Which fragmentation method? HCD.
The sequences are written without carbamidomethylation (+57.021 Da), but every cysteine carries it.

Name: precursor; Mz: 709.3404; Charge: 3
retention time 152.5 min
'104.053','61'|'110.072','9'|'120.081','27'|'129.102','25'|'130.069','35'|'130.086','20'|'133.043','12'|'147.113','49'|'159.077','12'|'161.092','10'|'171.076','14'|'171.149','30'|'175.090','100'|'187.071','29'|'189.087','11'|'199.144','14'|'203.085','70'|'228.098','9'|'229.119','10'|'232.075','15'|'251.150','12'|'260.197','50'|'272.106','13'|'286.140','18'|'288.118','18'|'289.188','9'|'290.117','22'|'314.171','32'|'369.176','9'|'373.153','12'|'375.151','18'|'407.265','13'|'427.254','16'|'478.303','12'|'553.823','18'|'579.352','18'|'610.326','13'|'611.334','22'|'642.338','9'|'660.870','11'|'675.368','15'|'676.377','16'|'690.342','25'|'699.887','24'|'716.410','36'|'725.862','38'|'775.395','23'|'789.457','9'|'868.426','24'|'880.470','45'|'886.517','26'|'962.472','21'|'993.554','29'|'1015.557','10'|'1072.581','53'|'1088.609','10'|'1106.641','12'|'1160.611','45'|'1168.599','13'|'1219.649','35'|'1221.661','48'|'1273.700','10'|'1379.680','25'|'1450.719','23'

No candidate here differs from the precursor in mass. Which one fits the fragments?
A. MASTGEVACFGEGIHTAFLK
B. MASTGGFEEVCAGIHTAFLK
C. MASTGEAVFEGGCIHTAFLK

Option A, MASTGEVACFGEGIHTAFLK. The matched b and y ions number 20 for A, 11 for B and 13 for C.

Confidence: almost certain
Peak identities: 104.053 (imm. M), 110.072 (imm. H), 120.081 (imm. F), 129.102 (y1-H2O), 130.086 (y1-NH3), 133.043 (imm. C(cam)), 147.113 (y1), 159.077 (AS internal), 161.092 (ST-CO internal), 171.076 (ST-H2O internal), 175.090 (a2), 187.071 (GE internal), 189.087 (ST internal), 203.085 (b2), 229.119 (EV internal), 232.075 (AC internal), 251.150 (IH internal), 260.197 (y2), 272.106 (b3-H2O), 286.140 (GEV internal), 288.118 (TGE internal), 290.117 (b3), 373.153 (b4-H2O), 375.151 (STGE internal), 407.265 (y3), 478.303 (y4), 579.352 (y5), 610.326 (y11++), 690.342 (y12++), 716.410 (y6), 725.862 (y13++), 775.395 (y14++), 868.426 (y16++), 886.517 (y8), 962.472 (y18++), 1015.557 (y9), 1072.581 (y10), 1219.649 (y11), 1379.680 (y12), 1450.719 (y13)